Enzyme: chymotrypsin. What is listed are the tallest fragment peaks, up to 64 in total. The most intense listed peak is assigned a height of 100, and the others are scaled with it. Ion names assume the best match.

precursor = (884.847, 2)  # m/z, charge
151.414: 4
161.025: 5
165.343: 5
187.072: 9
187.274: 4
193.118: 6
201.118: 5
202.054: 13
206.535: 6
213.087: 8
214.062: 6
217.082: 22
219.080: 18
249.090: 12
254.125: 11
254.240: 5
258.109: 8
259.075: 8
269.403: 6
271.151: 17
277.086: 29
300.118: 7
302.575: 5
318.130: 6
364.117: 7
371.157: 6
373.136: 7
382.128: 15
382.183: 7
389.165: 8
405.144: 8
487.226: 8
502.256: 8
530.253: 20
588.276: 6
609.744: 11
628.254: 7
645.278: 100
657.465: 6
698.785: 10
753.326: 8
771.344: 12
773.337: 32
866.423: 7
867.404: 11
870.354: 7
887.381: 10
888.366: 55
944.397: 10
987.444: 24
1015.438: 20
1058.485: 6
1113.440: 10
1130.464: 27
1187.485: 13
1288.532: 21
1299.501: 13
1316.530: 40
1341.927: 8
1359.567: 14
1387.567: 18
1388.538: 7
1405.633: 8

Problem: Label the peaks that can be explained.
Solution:
| m/z | ion |
|---|---|
| 645.278 | b5 |
| 1316.530 | b12 |
| 773.337 | b6 |
| 277.086 | int. M[Oxidation]E |
| 1130.464 | b10 |
| 987.444 | a9 |
| 217.082 | y2-H2O |
| 1288.532 | a12 |
| 1015.438 | b9 |
| 530.253 | b4 |
| 1387.567 | b13 |
| 219.080 | int. AM[Oxidation] |
| 271.151 | b2 |
| 382.128 | y3 |
| 1359.567 | a13 |
| 1299.501 | b12-NH3 |
| 1187.485 | b11 |
| 249.090 | int. M[Oxidation]E-CO |
| 254.125 | b2-NH3 |
| 1113.440 | b10-NH3 |
| 944.397 | b8 |
| 887.381 | b7 |
| 187.072 | int. AD |
| 502.256 | a4 |
| 259.075 | int. M[Oxidation]E-H2O |
| 389.165 | y4-CH4SO |
| 405.144 | int. GEAM[Oxidation] |
| 258.109 | int. GEA |
| 382.183 | b3-NH3 |
| 364.117 | y3-H2O |
| 628.254 | b5-NH3 |
| 870.354 | b7-NH3 |
| 373.136 | int. ADGE |
| 318.130 | y3-CH4SO |

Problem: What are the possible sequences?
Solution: NRQMDQNGADGEAM[Oxidation]ES
Est. probability: 0.99
Other contenders: none

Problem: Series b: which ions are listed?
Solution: b2, b4, b5, b6, b7, b8, b9, b10, b11, b12 and b13.